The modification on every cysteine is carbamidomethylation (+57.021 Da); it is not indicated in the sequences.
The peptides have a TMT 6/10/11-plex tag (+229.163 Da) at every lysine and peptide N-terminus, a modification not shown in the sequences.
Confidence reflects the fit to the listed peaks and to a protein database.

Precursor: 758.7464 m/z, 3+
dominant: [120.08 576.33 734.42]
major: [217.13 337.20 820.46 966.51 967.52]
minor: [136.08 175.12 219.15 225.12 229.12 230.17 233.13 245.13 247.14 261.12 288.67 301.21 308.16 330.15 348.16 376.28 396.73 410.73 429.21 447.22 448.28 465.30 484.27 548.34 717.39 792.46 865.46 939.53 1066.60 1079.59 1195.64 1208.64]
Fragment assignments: 120.08 (immonium F), 136.08 (immonium Y), 175.12 (y1), 217.13 (PF-CO internal), 219.15 (FV-CO internal), 229.12 (VE internal), 230.17 (cleaved tag), 233.13 (PY-CO internal), 245.13 (PF internal), 247.14 (FV internal), 261.12 (PY internal), 301.21 (b1), 330.15 (PYS-H2O internal), 348.16 (PYS internal), 447.22 (PYSV internal), 448.28 (b2), 548.34 (a3), 576.33 (b3), 717.39 (y6-NH3), 734.42 (y6), 792.46 (a5), 820.46 (b5), 865.46 (y7), 939.53 (a6), 966.51 (y8), 967.52 (b6), 1066.60 (b7), 1079.59 (y9), 1195.64 (b8), 1208.64 (y10)
Best match: AFQPFFVELTMPYSVIR
Estimated confidence: 99%
Error: +2.3 ppm | Intensity explained: 83% | Backbone bonds with an ion: 11 of 16 | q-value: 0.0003 | Protein: Alpha-2-macroglobulin (A2M, A0ABI7YCN6) | Protein positions: 780-796 | Species: Felis catus | Neutral mass: 2273.217 Da | Residues whose order the peaks leave open: P4-F5, P12-I16

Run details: The sample derives from Felis catus. Experimental condition: material: serum. Proteins were digested with trypsin. Spectra from Q Exactive.